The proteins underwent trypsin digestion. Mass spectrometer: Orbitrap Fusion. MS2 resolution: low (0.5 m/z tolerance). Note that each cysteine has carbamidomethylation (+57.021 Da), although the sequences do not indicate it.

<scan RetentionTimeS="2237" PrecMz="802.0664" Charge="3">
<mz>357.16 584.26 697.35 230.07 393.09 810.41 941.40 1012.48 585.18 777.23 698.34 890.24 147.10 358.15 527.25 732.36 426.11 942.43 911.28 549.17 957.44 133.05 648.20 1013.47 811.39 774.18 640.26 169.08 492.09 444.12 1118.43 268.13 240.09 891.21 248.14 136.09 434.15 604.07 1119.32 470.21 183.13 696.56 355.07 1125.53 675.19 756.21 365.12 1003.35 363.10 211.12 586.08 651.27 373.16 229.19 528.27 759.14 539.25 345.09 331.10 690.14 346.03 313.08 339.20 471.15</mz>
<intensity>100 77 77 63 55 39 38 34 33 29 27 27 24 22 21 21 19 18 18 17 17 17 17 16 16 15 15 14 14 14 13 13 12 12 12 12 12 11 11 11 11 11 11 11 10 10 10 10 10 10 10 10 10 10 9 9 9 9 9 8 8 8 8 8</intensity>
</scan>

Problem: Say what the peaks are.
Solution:
| m/z | ion |
|---|---|
| 147.10 | y1 |
| 357.16 | y3 |
| 470.21 | y4 |
| 527.25 | y5 |
| 584.26 | y6 |
| 697.35 | y7 |
| 810.41 | y8 |
| 941.40 | y9 |
| 1012.48 | y10 |
| 1125.53 | y11 |
| 759.14 | y14^2 |
| 373.16 | b4 |
| 444.12 | b5 |
| 604.07 | b6 |
| 675.19 | b7 |
| 774.18 | b8 |
| 640.26 | b12^2 |
| 732.36 | b14^2 |
| 911.28 | b17^2 |
| 339.20 | y3-18 |
| 240.09 | b3-18 |
| 355.07 | b4-18 |
| 426.11 | b5-18 |
| 756.21 | b8-18 |
| 230.07 | a3 |
| 345.09 | a4 |
| 358.15 | y3 M+1 |
| 528.27 | y5 M+1 |
| 585.18 | y6 M+1 |
| 698.34 | y7 M+1 |
| 811.39 | y8 M+1 |
| 942.43 | y9 M+1 |
| 1013.47 | y10 M+1 |

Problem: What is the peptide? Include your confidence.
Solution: GSIDACAVNCACLAMLIGGLPLK
Assignment confidence: very high

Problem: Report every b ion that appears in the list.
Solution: b4, b5, b6, b7, b8, b12, b14 and b17.

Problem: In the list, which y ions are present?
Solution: y1, y3, y4, y5, y6, y7, y8, y9, y10, y11 and y14.